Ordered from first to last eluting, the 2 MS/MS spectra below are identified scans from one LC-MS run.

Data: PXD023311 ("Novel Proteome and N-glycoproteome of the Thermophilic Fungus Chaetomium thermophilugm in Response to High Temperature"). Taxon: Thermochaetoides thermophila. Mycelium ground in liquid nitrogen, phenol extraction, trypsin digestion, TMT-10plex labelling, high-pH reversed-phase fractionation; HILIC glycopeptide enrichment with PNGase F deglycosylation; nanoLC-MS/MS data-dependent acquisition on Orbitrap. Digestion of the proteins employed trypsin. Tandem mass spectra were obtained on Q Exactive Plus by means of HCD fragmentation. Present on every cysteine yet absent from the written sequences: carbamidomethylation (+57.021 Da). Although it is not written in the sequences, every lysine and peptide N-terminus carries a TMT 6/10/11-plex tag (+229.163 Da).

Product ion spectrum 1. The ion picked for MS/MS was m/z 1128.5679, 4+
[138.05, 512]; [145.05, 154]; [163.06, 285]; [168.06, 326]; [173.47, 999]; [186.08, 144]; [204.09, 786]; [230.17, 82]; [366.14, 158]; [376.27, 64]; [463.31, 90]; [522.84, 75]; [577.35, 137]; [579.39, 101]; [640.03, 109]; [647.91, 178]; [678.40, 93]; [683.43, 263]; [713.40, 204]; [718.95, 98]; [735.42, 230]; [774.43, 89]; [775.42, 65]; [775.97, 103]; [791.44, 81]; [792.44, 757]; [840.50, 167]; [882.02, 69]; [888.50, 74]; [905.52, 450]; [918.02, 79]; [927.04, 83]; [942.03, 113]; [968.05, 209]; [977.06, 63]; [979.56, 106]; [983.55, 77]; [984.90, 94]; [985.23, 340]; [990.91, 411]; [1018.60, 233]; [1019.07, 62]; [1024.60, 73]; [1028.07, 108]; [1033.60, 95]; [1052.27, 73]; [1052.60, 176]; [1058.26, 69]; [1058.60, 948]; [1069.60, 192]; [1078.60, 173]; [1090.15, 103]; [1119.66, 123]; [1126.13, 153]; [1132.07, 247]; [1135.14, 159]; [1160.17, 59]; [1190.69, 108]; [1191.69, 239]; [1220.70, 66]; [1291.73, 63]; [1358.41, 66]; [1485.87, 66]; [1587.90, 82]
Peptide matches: {"KLSGVTIHAAN(HexNAc2Hex7)ETATILGGTNSK": "strong"}
Formula: C179[13C]12H323N34[15N]3O85; Theoretical neutral mass: 4510.2403 Da; Mass error: +0.5 ppm; Backbone bonds with an ion: 17 of 22; Protein match: Putative FAD binding protein (CTHT_0046740, G0S9Q6); Taxon: Chaetomium thermophilum
Labelled peaks:
  138.05 ox HexNAc fragment
  168.06 ox HexNAc-2H2O
  186.08 ox HexNAc-H2O
  204.09 ox HexNAc
  230.17 tag ion
  366.14 ox HexHexNAc
  376.27 y1
  463.31 y2
  522.84 b6++
  577.35 y3
  579.39 b7++
  647.91 b8++
  678.40 y4
  683.43 b9++
  718.95 b10++
  735.42 y5
  774.43 y6-H2O
  775.42 y6-NH3
  775.97 b11++
  792.44 y6
  840.50 b12++
  882.02 b13-H2O++
  888.50 y7-NH3
  905.52 y7
  918.02 b14-NH3++
  968.05 b15-H2O++
  977.06 b15++
  990.91 Y0+++
  1018.60 y8
  1024.60 b16-H2O++
  1033.60 b16++
  1058.60 Y1+++
  1090.15 b17++
  1119.66 y9
  1190.69 y10
  1291.73 y11
  1485.87 Y0++

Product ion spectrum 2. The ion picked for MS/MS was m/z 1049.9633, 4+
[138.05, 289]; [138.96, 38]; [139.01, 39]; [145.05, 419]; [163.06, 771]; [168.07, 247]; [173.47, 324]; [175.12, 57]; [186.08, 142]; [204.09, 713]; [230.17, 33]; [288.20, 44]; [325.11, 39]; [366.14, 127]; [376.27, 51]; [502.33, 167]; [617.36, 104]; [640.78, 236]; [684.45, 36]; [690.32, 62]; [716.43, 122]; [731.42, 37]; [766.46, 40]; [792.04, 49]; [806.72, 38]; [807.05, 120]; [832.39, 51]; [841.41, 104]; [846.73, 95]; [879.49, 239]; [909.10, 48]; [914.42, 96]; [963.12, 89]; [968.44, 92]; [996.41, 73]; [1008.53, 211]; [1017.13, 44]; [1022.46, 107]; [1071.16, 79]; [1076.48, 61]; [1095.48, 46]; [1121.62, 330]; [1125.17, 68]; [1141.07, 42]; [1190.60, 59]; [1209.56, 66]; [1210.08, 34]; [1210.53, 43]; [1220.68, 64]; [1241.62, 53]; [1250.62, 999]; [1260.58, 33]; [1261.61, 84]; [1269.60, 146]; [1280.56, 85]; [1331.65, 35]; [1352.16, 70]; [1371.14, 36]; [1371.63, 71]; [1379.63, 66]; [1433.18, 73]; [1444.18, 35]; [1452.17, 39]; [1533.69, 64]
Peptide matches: {"NCSSDVNAVIEYVDTILR, glycosylated (about 1899 Da of glycan, composition uncertain), taking the precursor as the M+1 isotope peak": "strong"}
Labelled peaks:
  138.05 ox HexNAc fragment
  168.07 ox HexNAc-2H2O
  175.12 y1
  186.08 ox HexNAc-H2O
  204.09 ox HexNAc
  230.17 tag ion
  288.20 y2
  366.14 ox HexHexNAc
  502.33 y4
  617.36 y5
  716.43 y6
  879.49 y7
  1008.53 y8
  1121.62 y9
  1220.68 y10
  1250.62 Y1++
  1352.16 Y2++
  1433.18 Y3++